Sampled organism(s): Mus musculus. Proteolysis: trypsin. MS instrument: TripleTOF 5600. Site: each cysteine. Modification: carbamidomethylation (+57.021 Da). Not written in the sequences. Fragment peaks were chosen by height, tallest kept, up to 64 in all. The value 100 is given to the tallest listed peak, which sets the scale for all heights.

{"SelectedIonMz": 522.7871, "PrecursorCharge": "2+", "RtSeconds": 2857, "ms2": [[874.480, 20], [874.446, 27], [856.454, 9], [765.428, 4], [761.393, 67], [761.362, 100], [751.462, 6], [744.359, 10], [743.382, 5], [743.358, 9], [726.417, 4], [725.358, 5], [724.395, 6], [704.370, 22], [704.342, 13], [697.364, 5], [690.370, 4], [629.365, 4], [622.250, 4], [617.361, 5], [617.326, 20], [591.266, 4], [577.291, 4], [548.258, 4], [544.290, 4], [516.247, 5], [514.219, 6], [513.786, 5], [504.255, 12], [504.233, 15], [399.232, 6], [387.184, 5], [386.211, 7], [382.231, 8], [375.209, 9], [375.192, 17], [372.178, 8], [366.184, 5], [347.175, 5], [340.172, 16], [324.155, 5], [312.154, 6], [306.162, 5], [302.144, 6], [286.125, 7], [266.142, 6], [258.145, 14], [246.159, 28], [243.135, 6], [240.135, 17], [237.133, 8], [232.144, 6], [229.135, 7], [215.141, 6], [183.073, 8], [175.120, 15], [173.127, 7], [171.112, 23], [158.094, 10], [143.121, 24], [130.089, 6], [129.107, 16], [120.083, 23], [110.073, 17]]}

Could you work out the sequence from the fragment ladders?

Given a precursor m/z of 522.7871 and a charge of 2+, the neutral mass equals 1043.560 Da.

From the C-terminus, the y series, with water plus one proton (19.018) as its origin:
y1 175.120: +156.102 = R
y2 246.159: +71.039 = A
y3 375.192: +129.033 = E
y4 504.233: +129.041 = E
y5 617.326: +113.093 = L/I
y6 704.370: +87.044 = S
y7 761.393: +57.023 = G
What remains between the final y ion and the whole peptide (MH+)? 283.17 = a stretch of undetermined residues

Combined: [gap 283.17]GSLEEAR. These steps give only the mass of each gap. L stands for leucine or isoleucine, which have the same mass.

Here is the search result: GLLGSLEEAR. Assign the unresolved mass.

GLL weighs 283.190, for the gap of 283.17.
The peptide's calculated mass is 1043.561 Da.

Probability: 99%
Assignments: y(1) at 175.12 | y(2) at 246.16 | y(3) at 375.19 | y(4) at 504.23 | y(5) at 617.33 | y(6) at 704.37 | y(7) at 761.39 | y(8) at 874.45 | b(2) at 171.11 | y(1)-17 at 158.09 | y(7)-18 at 743.36 | y(7)-17 at 744.36 | y(8)-18 at 856.45 | a(2) at 143.12 | parent-18^2 at 513.79 | internal-LGS-18 at 240.14 | internal-LGS at 258.15 | internal-LEE at 372.18